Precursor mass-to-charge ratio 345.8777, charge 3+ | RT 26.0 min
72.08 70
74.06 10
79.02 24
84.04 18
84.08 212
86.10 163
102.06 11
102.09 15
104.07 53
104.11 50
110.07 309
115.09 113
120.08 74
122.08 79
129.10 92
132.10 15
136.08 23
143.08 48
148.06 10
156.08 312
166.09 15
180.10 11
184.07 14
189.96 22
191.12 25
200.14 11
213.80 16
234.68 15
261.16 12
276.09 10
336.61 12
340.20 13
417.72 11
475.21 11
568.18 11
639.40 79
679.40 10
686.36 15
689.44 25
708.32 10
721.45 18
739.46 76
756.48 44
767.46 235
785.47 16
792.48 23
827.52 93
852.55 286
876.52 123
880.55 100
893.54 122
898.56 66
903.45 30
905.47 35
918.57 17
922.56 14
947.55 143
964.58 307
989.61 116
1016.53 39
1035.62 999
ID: AAARLRQIH
Chance of being right: 0.99
Modified residues: none
Calculated mass: 1034.6097 Da
Share of listed intensity explained: 68%
Neutral mass: 1034.611 Da
Order not fixed by the main ion series: A3-R6
Annotation: 1035.62 (p) | 156.08 (y1) | 110.07 (imm. H) | 964.58 (y8) | 852.55 (a8) | 767.46 (b7) | 86.10 (imm. L/I) | 947.55 (y8-17) | 876.52 (y7-17) | 893.54 (y7) | 115.09 (a2) | 880.55 (b8) | 639.40 (b6) | 143.08 (b2) | 84.04 (imm. Q-17) | 340.20 (p-17^3)

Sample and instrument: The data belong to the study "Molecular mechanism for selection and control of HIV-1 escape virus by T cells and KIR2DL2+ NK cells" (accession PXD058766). The study's record names Homo sapiens and Human immunodeficiency virus 1. Recorded for this sample: strain: CD4.221-C*12:02; material: B lymphoblastoid cells; treatment: HIV-1 NL4-3 PolV472A infection; genotype: virus Pol V472A mutant; time: 3 days post infection; extract: HLA class I peptides (W6/32 immunoprecipitation); fraction: even fraction pool. The peptides were analyzed without enzymatic digestion. The mass spectrometer was Q Exactive HF.